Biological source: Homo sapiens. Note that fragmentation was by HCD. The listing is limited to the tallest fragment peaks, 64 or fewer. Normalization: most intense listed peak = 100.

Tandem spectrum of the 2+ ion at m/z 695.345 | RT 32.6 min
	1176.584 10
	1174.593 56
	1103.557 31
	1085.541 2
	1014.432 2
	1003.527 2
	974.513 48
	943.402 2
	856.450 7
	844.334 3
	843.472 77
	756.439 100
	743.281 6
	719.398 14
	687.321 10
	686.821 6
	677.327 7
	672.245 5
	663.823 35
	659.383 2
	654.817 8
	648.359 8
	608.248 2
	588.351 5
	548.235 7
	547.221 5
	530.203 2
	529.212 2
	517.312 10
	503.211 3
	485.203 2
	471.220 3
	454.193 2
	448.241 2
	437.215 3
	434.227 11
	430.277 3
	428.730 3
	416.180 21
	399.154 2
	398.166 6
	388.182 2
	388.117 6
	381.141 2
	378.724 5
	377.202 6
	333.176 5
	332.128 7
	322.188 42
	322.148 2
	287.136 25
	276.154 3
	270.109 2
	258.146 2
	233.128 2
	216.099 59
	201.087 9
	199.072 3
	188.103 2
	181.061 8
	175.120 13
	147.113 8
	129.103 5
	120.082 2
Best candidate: SQAEMSPAASAAIR (prob. 99%)
Molecular formula: C56H96N18O21S
Share of listed intensity explained: 66%
Backbone bonds with an ion: 10 of 13
Protein match: Interferon-inducible protein AIM2 (AIM2, O14862)
Species: Homo sapiens
Precursor neutral mass: 1388.675 Da
Order not shown by the fragments: S1-Q2, A11-I13
Labelled peaks: 175.120 y1, 430.277 y4, 517.312 y5, 588.351 y6, 659.383 y7, 756.439 y8, 378.724 y8²⁺, 843.472 y9, 974.513 y10, 1103.557 y11, 1174.593 y12, 216.099 b2, 287.136 b3, 416.180 b4, 547.221 b5, 1085.541 y11-H2O, 199.072 b2-NH3, 270.109 b3-NH3, 398.166 b4-H2O, 399.154 b4-NH3, 529.212 b5-H2O, 1014.432 b11-NH3, 188.103 a2, 388.182 a4, 201.087 internal AE, 332.128 internal AEM